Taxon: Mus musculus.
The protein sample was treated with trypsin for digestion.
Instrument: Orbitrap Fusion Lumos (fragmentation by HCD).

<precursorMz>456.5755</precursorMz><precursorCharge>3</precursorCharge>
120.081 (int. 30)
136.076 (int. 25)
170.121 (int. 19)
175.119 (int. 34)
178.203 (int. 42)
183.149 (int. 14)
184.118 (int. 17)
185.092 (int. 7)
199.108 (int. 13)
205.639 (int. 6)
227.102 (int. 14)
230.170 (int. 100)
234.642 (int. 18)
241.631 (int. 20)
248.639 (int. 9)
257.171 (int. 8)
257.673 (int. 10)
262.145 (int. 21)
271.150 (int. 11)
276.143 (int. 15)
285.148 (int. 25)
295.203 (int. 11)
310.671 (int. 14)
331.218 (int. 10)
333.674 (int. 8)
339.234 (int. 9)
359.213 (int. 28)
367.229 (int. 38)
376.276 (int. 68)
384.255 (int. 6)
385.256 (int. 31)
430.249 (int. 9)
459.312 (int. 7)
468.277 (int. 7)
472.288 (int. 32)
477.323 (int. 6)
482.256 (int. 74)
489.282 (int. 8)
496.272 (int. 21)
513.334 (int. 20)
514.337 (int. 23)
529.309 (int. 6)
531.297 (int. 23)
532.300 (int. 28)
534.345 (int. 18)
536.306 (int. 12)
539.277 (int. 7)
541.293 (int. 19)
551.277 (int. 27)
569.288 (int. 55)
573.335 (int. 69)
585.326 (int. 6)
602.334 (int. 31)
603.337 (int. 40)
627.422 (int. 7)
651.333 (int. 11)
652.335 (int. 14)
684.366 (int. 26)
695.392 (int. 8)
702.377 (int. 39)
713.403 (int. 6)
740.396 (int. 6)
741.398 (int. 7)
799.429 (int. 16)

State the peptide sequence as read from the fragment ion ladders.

Charge 3+ and m/z 456.5755 put the neutral mass of the precursor at 1366.705 Da.

Reading from the C-terminal end, the y series starts at water plus a proton (19.018):
y1 175.119: +156.101 = R
y3 385.256: +210.137 = a gap that could be L/I + P
y4 472.288: +87.032 = S
y5 573.335: +101.047 = T
y6 702.377: +129.042 = E
y7 799.429: +97.052 = P
From the last y ion up to MH+: 568.28 = an unread stretch

b ladder from the N-terminus, baseline proton = 1.007:
b1 367.229: +366.222 = H with the terminal +229.16
b2 482.256: +115.027 = D
b3 569.288: +87.032 = S

The steps fix (tmt)-HDSPETS<210.137>R, where a mass stands for residues that they leave open.

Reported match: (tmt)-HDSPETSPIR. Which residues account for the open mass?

- PI: calculated 210.137, observed 210.137
Whole peptide: calculated 1366.704 Da, measured 1366.705.

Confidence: 0.99
Fragment ions:
- 175.119: y1
- 184.118: b1++
- 185.092: SP internal
- 199.108: PE-CO internal
- 227.102: PE internal
- 230.170: cleaved tag
- 241.631: b2++
- 276.143: b3-H2O++
- 285.148: b3++
- 333.674: b4++
- 339.234: a1
- 367.229: b1
- 385.256: y3
- 472.288: y4
- 482.256: b2
- 541.293: a3
- 551.277: b3-H2O
- 569.288: b3
- 573.335: y5
- 684.366: y6-H2O
- 702.377: y6
- 799.429: y7